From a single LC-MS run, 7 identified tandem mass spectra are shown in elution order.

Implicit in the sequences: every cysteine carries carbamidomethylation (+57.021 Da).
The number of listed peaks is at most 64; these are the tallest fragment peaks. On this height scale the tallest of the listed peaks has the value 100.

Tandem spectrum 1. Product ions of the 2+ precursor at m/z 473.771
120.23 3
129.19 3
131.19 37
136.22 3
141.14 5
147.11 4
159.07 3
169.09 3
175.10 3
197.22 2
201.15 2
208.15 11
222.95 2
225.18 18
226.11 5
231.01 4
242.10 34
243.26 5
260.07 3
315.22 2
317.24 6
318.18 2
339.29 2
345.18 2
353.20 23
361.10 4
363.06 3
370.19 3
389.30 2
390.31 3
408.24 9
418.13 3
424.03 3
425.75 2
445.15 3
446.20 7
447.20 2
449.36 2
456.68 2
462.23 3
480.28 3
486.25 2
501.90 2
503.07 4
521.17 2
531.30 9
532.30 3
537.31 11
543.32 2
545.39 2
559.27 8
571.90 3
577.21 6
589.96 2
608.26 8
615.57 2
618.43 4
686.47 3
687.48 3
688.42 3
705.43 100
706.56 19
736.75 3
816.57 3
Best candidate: LQPAGYGLK
Reliability: almost certain
Runners-up: nothing close
Protein match: Histidine kinase (KEC54_00265, A0AAX3WKV4)
Measured neutral mass: 945.527 Da
Marked peaks: 147.11 [y1], 225.18 [b2-NH3], 242.10 [b2], 317.24 [y3], 339.29 [b3], 353.20 [y7^2+], 480.28 [y4], 537.31 [y5], 608.26 [y6], 705.43 [y7], 706.56 [y7 M+1]

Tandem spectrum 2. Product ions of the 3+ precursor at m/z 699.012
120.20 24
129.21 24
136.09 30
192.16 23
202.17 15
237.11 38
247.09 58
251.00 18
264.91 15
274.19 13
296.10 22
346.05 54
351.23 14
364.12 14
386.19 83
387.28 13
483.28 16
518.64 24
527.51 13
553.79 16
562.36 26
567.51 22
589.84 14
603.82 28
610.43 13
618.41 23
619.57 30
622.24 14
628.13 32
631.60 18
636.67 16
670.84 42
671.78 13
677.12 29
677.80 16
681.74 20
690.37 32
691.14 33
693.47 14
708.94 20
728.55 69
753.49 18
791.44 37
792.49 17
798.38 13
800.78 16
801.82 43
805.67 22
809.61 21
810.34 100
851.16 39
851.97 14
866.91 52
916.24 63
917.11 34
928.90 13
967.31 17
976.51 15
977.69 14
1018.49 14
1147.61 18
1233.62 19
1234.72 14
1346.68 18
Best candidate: YTVIYDANQEQIRDPNR
Reliability: highly likely
Runners-up: nothing close
Measured neutral mass: 2094.014 Da
Marked peaks: 136.09 [imm(Y)], 237.11 [a2], 247.09 [b2-H2O], 364.12 [b3], 386.19 [y3], 387.28 [y3 M+1], 483.28 [y4-H2O], 622.24 [b5-H2O], 670.84 [y11^2+], 728.55 [y12^2+], 753.49 [y6-NH3], 798.38 [b13^2+ or a7], 810.34 [y13^2+], 866.91 [y14^2+], 916.24 [y15^2+]

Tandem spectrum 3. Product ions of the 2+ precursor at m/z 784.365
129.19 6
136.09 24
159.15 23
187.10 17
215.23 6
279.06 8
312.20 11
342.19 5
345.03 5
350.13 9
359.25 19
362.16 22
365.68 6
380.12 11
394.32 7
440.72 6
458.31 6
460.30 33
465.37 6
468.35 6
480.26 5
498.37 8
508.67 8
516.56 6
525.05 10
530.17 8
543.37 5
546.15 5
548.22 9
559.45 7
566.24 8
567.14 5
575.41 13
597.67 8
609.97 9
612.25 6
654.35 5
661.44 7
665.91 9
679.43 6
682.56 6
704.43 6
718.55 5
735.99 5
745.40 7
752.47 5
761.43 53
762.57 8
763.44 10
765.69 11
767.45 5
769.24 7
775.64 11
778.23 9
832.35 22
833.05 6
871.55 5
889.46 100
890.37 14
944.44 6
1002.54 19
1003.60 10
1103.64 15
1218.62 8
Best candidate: SVYDTLGAGEDTPSR
Reliability: almost certain
Runners-up: nothing close
Protein match: RNA polymerase sigma factor (ecfG, A0A1S1P3C6)
Measured neutral mass: 1566.715 Da
Marked peaks: 136.09 [imm(Y)], 159.15 [a2], 187.10 [b2], 342.19 [y3-NH3], 350.13 [b3], 359.25 [y3], 460.30 [y4], 465.37 [b4], 548.22 [b5-H2O], 566.24 [b5], 575.41 [y5], 609.97 [y12^2+], 661.44 [b6-H2O], 679.43 [b6], 704.43 [y6], 761.43 [y7], 762.57 [y7 M+1], 775.64 [precursor-H2O^2+], 832.35 [y8], 871.55 [y9-H2O], 889.46 [y9], 890.37 [y9 M+1], 1002.54 [y10], 1003.60 [y10 M+1], 1103.64 [y11], 1218.62 [y12]

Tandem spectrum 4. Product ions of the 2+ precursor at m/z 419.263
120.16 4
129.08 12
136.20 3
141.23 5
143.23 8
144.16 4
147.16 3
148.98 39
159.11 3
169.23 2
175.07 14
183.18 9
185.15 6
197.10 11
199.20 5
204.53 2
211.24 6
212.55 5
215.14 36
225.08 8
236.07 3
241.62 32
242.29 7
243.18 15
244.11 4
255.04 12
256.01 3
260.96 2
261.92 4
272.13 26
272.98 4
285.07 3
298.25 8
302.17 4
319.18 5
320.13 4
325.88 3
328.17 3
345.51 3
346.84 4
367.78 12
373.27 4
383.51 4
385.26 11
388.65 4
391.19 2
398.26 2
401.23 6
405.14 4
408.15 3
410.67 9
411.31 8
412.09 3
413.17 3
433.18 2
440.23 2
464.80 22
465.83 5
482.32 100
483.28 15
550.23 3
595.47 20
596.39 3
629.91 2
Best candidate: EILPLPR
Reliability: almost certain
Runners-up: nothing close
Measured neutral mass: 836.511 Da
Marked peaks: 175.07 [y1], 215.14 [a2], 225.08 [b2-H2O], 241.62 [y4^2+], 243.18 [b2], 272.13 [y2], 328.17 [a3], 385.26 [y3], 482.32 [y4], 483.28 [y4 M+1], 595.47 [y5], 596.39 [y5 M+1]

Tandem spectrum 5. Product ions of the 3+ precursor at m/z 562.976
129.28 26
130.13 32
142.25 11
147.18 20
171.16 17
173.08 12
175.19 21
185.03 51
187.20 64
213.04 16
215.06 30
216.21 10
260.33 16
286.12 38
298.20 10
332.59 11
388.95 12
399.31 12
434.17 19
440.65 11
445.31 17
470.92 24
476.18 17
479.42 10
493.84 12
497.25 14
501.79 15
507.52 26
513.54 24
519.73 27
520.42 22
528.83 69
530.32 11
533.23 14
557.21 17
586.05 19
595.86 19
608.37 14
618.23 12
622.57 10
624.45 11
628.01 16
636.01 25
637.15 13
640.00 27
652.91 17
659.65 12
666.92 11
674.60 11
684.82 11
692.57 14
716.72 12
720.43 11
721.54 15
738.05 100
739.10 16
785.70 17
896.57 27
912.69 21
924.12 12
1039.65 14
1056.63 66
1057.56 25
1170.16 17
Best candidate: ITTTTICGTDIHILK
Reliability: almost certain
Runners-up: nothing close
Measured neutral mass: 1685.906 Da
Marked peaks: 130.13 [y1-NH3], 147.18 [y1], 187.20 [a2], 215.06 [b2], 260.33 [y2], 298.20 [b3-H2O], 399.31 [b4-H2O], 528.83 [y9^2+], 557.21 [precursor-H2O^3+], 636.01 [y11^2+], 896.57 [y8], 1056.63 [y9], 1057.56 [y9 M+1]

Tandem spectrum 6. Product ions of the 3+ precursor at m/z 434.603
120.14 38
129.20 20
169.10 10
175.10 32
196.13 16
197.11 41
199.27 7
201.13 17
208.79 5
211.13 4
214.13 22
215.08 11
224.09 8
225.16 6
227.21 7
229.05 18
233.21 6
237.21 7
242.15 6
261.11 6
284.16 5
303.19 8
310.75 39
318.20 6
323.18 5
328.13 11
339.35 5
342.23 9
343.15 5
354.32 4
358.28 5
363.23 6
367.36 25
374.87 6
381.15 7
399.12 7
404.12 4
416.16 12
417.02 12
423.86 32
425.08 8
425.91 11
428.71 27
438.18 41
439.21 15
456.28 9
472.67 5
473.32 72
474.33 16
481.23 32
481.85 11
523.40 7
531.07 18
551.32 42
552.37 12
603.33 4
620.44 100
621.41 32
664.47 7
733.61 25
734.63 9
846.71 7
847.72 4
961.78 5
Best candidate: QIVDLLFGLKR
Reliability: almost certain
Runners-up: nothing close
Measured neutral mass: 1300.787 Da
Marked peaks: 120.14 [imm(F)], 175.10 [y1], 208.79 [y3^2+], 214.13 [a2], 224.09 [b2-H2O], 237.21 [y4^2+], 242.15 [b2], 303.19 [y2], 310.75 [y5^2+], 323.18 [b3-H2O], 367.36 [y6^2+], 416.16 [y3], 423.86 [y7^2+], 428.71 [precursor-H2O^3+], 438.18 [b4-H2O], 439.21 [b4-H2O M+1], 456.28 [b4], 473.32 [y4], 474.33 [y4 M+1], 481.23 [y8^2+], 531.07 [y9^2+], 551.32 [b5-H2O], 552.37 [b5-H2O M+1], 603.33 [y5-NH3], 620.44 [y5], 621.41 [y5 M+1], 664.47 [b6-H2O], 733.61 [y6], 734.63 [y6 M+1], 846.71 [y7], 847.72 [y7 M+1]

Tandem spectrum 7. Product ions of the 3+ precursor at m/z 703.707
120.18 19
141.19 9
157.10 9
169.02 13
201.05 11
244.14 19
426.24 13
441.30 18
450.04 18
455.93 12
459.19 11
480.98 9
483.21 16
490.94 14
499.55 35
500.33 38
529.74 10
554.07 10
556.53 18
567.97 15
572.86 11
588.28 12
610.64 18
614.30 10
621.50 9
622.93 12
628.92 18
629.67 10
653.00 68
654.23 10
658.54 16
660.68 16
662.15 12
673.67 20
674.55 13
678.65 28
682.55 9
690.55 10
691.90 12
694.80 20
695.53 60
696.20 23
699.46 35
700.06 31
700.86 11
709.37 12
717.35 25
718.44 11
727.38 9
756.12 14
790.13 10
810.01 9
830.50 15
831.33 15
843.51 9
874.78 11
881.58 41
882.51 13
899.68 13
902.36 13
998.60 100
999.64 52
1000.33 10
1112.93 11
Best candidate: VGGDAVDIATVLPALEETNPK
Reliability: almost certain
Runners-up: nothing close
Measured neutral mass: 2108.099 Da
Marked peaks: 157.10 [b2], 244.14 [y2], 441.30 [y4-H2O or b10-H2O^2+], 459.19 [y4], 499.55 [b6 or b11^2+], 556.53 [y10^2+ or b12^2+], 588.28 [y5], 614.30 [b7], 691.90 [y13^2+], 699.46 [a8 or y6-H2O], 709.37 [b8-H2O], 717.35 [y6], 718.44 [y6 M+1], 727.38 [b8], 830.50 [y7], 899.68 [b10], 998.60 [y9 or b11]

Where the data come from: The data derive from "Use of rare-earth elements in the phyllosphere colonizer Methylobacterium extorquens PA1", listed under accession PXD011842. The sample was prepared from Methylorubrum extorquens PA1. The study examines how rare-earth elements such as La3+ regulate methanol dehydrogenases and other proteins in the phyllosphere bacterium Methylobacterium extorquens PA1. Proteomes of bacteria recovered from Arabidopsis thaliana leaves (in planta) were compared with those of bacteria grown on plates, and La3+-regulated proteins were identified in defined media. Experimental condition: strain: PA1; material: bacterial cells; setting: in planta (Arabidopsis thaliana phyllosphere). Proteins were cut into peptides with trypsin. The fragmentation method was HCD, and the measurements were made on Orbitrap Fusion. MS2 resolution: low (0.5 m/z tolerance).